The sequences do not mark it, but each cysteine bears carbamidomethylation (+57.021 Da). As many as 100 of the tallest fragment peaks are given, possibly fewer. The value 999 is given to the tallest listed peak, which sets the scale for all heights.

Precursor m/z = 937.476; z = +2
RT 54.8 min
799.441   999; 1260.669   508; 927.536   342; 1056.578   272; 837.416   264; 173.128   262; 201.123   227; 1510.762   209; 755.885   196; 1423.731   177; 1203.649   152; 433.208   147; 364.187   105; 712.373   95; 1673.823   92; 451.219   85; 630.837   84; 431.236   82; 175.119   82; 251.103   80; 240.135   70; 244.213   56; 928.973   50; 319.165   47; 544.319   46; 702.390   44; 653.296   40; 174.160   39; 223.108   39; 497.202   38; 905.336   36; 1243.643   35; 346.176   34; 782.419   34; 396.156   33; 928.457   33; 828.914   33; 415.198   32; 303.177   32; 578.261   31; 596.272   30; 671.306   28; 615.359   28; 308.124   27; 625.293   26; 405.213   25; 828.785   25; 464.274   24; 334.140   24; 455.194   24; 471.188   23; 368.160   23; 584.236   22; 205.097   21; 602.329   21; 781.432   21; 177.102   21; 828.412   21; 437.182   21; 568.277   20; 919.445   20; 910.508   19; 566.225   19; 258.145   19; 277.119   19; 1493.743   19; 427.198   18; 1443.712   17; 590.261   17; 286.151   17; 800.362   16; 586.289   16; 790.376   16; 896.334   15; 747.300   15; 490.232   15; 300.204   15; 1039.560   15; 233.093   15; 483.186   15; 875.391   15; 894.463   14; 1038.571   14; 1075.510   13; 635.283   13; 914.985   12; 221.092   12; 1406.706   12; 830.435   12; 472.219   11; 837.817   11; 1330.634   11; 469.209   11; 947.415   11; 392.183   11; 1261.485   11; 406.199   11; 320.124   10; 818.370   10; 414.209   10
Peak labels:
y(1)	175.119
y(2)	303.177
y(3)	431.236
y(4)	544.319
y(5)	615.359
y(6)	702.390
y(7)	799.441
y(8)	927.536
y(8)²⁺	464.274
y(9)	1056.578
y(10)	1203.649
y(10)²⁺	602.329
y(11)	1260.669
y(11)²⁺	630.837
y(12)	1423.731
y(12)²⁺	712.373
y(13)	1510.762
y(13)²⁺	755.885
y(14)	1673.823
y(14)²⁺	837.416
b(2)	201.123
b(3)	364.187
b(4)	451.219
b(6)	671.306
b(7)	818.370
b(8)	947.415
b(9)	1075.510
b(12)	1330.634
b(13)	1443.712
y(2)-NH3	286.151
y(3)-NH3	414.209
y(7)-H2O	781.432
y(7)-NH3	782.419
y(8)-NH3	910.508
y(9)-H2O	1038.571
y(9)-NH3	1039.560
y(11)-NH3	1243.643
y(12)-NH3	1406.706
y(13)-NH3	1493.743
y(14)-H2O²⁺	828.412
b(3)-H2O	346.176
b(4)-H2O	433.208
b(5)-H2O	596.272
b(6)-H2O	653.296
b(7)-H2O	800.362
a(2)	173.128
a(7)	790.376
internal GF-CO	177.102
internal GF	205.097
internal YG	221.092
internal YS-CO	223.108
internal YS-H2O	233.093
internal EK-H2O	240.135
internal YS	251.103
internal EK	258.145
internal FE	277.119
internal SYG	308.124
internal GFE	334.140
internal YGF	368.160
internal FEK	405.213
internal SYGF	455.194
internal YSYG	471.188
internal YGFE	497.202
y(14)-H2O²⁺+i	828.914
Ranking: {"SIYSYGFEKPSAIQQR": "99%"}
PTMs: none | Theoretical neutral mass: 1872.9370 Da | Matched intensity: 88% | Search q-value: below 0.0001 | Species: Entamoeba histolytica | Neutral mass: 1872.937 Da

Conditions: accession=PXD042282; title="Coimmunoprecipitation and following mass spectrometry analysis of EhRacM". Taxonomy: Entamoeba histolytica HM-1:IMSS. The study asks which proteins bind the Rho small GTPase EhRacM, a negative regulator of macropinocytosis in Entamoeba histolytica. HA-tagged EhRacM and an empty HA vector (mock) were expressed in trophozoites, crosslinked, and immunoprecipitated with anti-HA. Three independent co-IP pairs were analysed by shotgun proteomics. Experimental condition: strain: HM-1:IMSS; material: trophozoites; genotype: empty vector (pEhEx-HA mock); treatment: DSP crosslinking; medium: BIS medium; extract: anti-HA co-immunoprecipitation eluate. Proteins were cut into peptides with trypsin. What were the spectra measured on? Orbitrap Fusion Lumos.